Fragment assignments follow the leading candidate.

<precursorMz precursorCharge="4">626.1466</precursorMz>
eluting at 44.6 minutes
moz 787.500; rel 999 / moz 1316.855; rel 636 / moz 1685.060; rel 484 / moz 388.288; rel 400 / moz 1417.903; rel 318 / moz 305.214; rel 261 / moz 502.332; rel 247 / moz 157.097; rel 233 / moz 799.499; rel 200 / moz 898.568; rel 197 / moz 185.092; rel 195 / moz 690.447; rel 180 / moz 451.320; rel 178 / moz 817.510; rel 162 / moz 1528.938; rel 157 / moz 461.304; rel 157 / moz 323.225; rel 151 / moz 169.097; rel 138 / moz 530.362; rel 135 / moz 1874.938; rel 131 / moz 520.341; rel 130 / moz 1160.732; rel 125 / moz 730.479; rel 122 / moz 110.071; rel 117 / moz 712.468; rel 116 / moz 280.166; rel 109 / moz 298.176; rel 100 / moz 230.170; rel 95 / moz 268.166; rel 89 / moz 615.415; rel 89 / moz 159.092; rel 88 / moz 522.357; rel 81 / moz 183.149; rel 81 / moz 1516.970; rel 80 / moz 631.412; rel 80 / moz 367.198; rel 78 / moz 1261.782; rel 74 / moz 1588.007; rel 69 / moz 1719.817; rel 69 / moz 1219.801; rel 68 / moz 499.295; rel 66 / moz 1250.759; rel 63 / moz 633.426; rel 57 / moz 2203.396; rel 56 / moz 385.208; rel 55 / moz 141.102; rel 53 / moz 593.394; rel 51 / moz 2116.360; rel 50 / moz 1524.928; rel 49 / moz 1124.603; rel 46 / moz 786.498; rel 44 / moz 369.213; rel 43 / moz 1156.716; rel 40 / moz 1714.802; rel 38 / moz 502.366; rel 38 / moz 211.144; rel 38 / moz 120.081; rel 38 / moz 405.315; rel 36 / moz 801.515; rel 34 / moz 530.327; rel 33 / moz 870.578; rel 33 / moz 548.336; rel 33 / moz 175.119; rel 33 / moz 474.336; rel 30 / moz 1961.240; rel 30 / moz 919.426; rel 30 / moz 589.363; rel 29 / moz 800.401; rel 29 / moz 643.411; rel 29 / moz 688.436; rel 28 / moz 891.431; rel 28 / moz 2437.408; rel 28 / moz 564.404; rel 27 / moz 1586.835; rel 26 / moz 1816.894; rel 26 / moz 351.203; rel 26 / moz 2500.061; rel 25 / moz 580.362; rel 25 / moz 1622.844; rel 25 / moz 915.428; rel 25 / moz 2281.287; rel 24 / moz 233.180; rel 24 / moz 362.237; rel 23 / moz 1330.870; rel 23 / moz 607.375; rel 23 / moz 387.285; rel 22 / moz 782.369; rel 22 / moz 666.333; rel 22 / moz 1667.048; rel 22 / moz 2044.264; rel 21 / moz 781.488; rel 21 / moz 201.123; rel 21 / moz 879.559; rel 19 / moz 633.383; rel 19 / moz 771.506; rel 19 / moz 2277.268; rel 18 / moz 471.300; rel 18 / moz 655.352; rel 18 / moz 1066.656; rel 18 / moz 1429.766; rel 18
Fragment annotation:
451.32: y1 +K[TMTpro]
522.36: y2 +A
593.39: y3 +A
690.45: y4 +P
787.50: y5 +P
1219.80: y6 +K[TMTpro]
1316.86: y7 +P
1417.90: y8 +T
1516.97: y9 +V
1588.01: y10 +A
1685.06: y11 +P
185.09: b2 +SP
298.18: b3 +L
385.21: b4 +S
817.51: b5 +K[TMTpro]
1667.05: y11-H2O
280.17: b3-H2O
367.20: b4-H2O
799.50: b5-H2O
1066.66: b8-H2O
157.10: a2
141.10: internal-PA-CO
169.10: internal-PA
183.15: internal-PL-CO
201.12: internal-LS
211.14: internal-PL
268.17: internal-PAV
369.21: internal-PAVT
502.33: internal-SK[TMTpro]-H2O
502.37: internal-K[TMTpro]P-CO
520.34: internal-SK[TMTpro]
530.36: internal-K[TMTpro]P
615.42: internal-LSK[TMTpro]-H2O
631.41: internal-TPK[TMTpro]
633.43: internal-LSK[TMTpro]
688.44: internal-SK[TMTpro]PA
730.48: internal-PLSK[TMTpro]
898.57: internal-PLSK[TMTpro]PA
305.21: cleaved tag
Proposed peptide: SPLSK[TMTpro]PAVTPK[TMTpro]PPAAK[TMTpro]
Reliability: confident, 99%
Modifications: a TMTpro tag on K5, a TMTpro tag on K11 and a TMTpro tag on K16
Chemical formula: C97[13C]21H200N22[15N]6O29
Intensity explained: 66%
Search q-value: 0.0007
Organism: Rattus norvegicus
Measured neutral mass: 2500.557 Da
Order not shown by the fragments: S1-P2

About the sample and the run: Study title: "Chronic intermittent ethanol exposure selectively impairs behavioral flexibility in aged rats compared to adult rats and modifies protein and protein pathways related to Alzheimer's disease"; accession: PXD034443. The sample was obtained from Rattus norvegicus. Sample details: material: hippocampus; time: young adult (8 weeks old at start); tmt mix: ethanol gavage and water gavage rats; fraction: 17. enzyme=trypsin. MS/MS acquired on Q Exactive HF.